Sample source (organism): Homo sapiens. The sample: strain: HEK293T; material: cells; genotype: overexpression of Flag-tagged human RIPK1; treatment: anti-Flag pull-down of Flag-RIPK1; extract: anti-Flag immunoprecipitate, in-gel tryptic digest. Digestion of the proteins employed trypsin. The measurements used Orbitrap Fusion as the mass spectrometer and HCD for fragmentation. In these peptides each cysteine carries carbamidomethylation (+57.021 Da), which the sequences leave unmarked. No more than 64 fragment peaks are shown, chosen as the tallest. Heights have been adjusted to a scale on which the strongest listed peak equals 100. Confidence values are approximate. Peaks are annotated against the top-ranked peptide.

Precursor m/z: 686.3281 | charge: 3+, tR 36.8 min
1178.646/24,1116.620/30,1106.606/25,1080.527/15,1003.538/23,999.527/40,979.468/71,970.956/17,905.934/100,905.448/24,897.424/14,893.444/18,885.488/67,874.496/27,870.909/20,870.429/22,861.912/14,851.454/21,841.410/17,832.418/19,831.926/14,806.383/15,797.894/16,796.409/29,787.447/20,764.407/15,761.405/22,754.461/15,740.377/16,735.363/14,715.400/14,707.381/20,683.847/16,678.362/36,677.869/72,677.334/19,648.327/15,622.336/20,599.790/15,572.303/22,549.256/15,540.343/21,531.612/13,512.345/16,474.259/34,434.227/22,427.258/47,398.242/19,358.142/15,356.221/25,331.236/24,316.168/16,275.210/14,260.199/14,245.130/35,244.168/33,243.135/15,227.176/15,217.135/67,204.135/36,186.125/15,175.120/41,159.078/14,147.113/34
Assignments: 175.120 is y1 +R | 740.377 is y12^2+ | 797.894 is y13^2+ +D | 841.410 is y14^2+ +S | 1003.538 is y8-18 | 358.142 is b3-18
Sequence: EVM[+15.9949]SDLEESKYQNAELR - 90%
Calculated monoisotopic mass: 2055.9419 Da
Precursor mass error: +10.0 ppm
Share of listed intensity explained: 8%
Backbone bonds with an ion: 4 of 16
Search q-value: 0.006
Taxon: Homo sapiens
Stretches of unproven order: E1-M3, L6-L16